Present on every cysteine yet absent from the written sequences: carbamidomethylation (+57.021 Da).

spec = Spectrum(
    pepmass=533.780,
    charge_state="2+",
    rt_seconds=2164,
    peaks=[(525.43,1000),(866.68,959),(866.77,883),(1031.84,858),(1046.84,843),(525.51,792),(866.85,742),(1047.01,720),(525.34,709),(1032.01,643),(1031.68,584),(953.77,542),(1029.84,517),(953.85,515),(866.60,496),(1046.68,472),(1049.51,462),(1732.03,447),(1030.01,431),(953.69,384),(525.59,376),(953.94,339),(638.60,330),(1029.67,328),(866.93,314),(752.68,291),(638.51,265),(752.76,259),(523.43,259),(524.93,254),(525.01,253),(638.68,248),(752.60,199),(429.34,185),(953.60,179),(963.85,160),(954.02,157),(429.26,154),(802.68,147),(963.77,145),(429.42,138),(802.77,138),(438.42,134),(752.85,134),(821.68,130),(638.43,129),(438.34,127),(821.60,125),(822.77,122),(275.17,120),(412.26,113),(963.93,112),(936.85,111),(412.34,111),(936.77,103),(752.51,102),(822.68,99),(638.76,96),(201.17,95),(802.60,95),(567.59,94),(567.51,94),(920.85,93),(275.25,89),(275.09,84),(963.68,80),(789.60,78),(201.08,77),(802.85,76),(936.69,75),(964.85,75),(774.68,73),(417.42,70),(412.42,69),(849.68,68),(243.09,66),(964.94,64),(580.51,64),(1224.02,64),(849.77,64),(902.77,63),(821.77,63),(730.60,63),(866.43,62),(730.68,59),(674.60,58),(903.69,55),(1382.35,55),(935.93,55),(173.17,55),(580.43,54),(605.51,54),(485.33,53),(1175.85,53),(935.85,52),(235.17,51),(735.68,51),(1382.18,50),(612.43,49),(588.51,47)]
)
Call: ISNNISYGAK (confidence 90%)
Modified residues: none
Calculated monoisotopic mass: 1065.5455 Da
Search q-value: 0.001
Observed mass: 1065.545 Da
Stretches of unproven order: G8-A9
Annotated peaks:
y3: 275.25
y4: 438.42
y5: 525.51
y6: 638.60
y7: 752.68
y8: 866.68
y9: 953.77
b2: 201.17
b4: 429.34
b9: 920.85
y7-NH3: 735.68
y9-H2O: 935.85
y9-NH3: 936.77
b4-NH3: 412.26
b6-NH3: 612.43
b7-H2O: 774.68
b9-H2O: 902.77
a8: 821.68
precursor-H2O 2+: 524.93

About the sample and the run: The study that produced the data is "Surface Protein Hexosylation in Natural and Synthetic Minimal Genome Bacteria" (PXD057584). Species in the dataset: Mycoplasmoides genitalium G37 and Mycoplasma mycoides subsp. capri str. GM12. Conditions of this sample: strain: JCVI-Syn3A; material: membrane-enriched cell fraction; genotype: synthetic minimal genome; medium: SP4 medium with 3 mg/mL maltose; time: stationary phase; extract: trypsin/Lys-C digest, C18 cleanup. The proteins underwent trypsin digestion. These spectra were measured on LTQ Orbitrap Velos Pro. Fragment m/z values are accurate only to about 0.5.